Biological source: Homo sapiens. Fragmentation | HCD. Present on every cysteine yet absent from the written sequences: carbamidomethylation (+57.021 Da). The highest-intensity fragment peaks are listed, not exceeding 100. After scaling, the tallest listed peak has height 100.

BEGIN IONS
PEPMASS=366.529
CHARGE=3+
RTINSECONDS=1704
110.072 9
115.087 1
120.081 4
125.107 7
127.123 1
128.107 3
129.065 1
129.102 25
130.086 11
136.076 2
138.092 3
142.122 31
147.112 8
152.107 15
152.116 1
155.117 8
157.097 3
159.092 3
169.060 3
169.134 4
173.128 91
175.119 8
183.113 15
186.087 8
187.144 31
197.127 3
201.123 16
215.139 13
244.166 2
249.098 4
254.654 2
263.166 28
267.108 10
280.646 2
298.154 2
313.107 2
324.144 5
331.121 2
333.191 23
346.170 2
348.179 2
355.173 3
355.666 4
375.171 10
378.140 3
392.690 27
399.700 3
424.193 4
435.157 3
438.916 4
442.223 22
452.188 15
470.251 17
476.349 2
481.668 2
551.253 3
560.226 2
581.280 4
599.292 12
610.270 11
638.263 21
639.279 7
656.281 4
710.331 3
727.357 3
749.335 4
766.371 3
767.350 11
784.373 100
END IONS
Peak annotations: H immonium = 110.072 | y1-H2O = 129.102 | y1-NH3 = 130.086 | y1 = 147.112 | internal-VG = 157.097 | W immonium = 159.092 | internal-TV-CO = 173.128 | internal-TV-H2O = 183.113 | internal-GQ = 186.087 | a2 = 187.144 | b2-H2O = 197.127 | internal-TV = 201.123 | b2 = 215.139 | internal-EH-H2O = 249.098 | internal-EH = 267.108 | internal-HW = 324.144 | y2 = 333.191 | y5-H2O^2 = 355.173 | y5-NH3^2 = 355.666 | y6^2 = 392.690 | y7^2 = 442.223 | internal-GQEH = 452.188 | y3 = 470.251 | y4-H2O = 581.280 | y4 = 599.292 | y5-NH3 = 710.331 | y5 = 727.357 | y6-NH3 = 767.350 | y6 = 784.373
Matches:
* LTVGQEHWK (99%)
PTMs: none | Chemical formula: C50H76N14O14 | Monoisotopic mass: 1096.5665 Da | Intensity explained: 69% | Backbone bonds with an ion: 7 of 8 | Source protein: Sorting nexin-9 (SNX9, Q9Y5X1) | Order taken from the database: L1-T2